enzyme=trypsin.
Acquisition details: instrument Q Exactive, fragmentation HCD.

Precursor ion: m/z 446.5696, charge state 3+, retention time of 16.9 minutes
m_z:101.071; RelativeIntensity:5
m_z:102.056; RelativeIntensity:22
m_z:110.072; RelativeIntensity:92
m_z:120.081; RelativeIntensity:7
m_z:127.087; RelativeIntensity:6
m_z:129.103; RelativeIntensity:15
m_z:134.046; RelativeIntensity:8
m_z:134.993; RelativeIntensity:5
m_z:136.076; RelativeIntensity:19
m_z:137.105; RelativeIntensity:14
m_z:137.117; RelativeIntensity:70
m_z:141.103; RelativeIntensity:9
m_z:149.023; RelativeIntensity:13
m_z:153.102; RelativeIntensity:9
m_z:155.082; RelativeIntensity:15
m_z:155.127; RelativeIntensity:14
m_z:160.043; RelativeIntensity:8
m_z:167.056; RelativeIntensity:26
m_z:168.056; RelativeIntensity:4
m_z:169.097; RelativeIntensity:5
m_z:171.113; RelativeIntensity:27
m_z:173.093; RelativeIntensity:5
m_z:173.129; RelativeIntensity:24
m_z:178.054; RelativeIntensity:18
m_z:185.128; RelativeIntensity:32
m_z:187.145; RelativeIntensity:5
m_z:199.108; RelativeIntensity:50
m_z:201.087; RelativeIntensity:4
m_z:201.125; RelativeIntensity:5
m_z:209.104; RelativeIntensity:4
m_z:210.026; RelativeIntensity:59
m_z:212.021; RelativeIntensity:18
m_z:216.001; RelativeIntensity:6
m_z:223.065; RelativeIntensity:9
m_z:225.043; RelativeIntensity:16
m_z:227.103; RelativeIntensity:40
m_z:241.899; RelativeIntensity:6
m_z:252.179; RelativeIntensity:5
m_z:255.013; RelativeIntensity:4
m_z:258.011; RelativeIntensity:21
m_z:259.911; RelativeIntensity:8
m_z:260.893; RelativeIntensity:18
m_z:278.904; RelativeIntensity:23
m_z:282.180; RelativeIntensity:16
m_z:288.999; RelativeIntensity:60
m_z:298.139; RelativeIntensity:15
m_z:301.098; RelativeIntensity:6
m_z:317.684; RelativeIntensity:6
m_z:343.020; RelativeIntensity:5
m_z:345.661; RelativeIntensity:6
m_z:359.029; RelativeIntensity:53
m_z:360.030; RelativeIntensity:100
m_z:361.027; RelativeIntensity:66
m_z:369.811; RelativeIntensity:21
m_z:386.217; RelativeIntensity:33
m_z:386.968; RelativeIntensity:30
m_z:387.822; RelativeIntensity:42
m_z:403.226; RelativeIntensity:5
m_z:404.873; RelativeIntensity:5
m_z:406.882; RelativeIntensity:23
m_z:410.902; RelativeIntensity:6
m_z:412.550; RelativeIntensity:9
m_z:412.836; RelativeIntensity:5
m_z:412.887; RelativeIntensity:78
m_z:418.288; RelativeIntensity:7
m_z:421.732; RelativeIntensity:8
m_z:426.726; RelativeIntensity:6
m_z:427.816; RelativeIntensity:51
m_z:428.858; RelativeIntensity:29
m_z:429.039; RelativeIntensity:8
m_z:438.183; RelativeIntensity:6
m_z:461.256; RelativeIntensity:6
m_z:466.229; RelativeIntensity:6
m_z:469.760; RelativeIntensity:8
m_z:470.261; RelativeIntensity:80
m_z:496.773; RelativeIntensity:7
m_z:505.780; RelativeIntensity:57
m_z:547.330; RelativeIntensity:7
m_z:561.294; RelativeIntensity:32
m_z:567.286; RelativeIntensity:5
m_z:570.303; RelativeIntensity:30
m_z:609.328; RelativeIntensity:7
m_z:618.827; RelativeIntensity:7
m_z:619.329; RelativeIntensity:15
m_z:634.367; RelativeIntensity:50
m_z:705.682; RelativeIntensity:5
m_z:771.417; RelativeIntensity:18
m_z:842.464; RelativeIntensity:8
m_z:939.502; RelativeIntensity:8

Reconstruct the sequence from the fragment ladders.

The uncharged mass of the precursor at m/z 446.5696 (3+) is 1336.687 Da.

Take water plus a proton (19.018) as the start and read the y series from the C-terminus:
y1 185.128: +166.110 = R(+10.01)
y2 282.180: +97.052 = P
y3 418.288: +136.108 = K(+8.01)
y4 547.330: +129.042 = E
y5 634.367: +87.037 = S
y6 771.417: +137.050 = H
y7 842.464: +71.047 = A
y8 939.502: +97.038 = P
Final y -> MH+: 398.19 = an open gap

From the N-terminus, the b series, with one proton (1.007) as its origin:
b2 199.108: +198.101 = maybe P + T; order not shown
b? 567.286: +368.178 = an open gap

The complement of y 939.502 lies 200.09 from b 199.108: maybe A + E; order not shown

From these steps alone: {198.101}{200.09}PAHSEK(+8)PR(+10).

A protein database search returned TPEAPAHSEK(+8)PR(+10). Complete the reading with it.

- TP: calculated 198.100, observed 198.101
- EA: calculated 200.080, observed 200.09
Peptide mass: 1336.685 Da (calculated).

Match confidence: 0.99
Assigned peaks: imm H = 110.072; y8(2+) = 470.261; y11(3+) = 412.887; y9(2+) = 505.780; y5 = 634.367; b2 = 199.108; y6(2+) = 386.217; y10-H2O(2+) = 561.294; y1 = 185.128; y10(2+) = 570.303; a2 = 171.113; imm E = 102.056; y6 = 771.417; y2 = 282.180; PEA internal = 298.139; y7 = 842.464; y8 = 939.502; y7(2+) = 421.732; y3 = 418.288; y9-H2O(2+) = 496.773; y4 = 547.330; y11(2+) = 618.827; y8-H2O(2+) = 461.256; y5(2+) = 317.684; PEAPA internal = 466.229; b6 = 567.286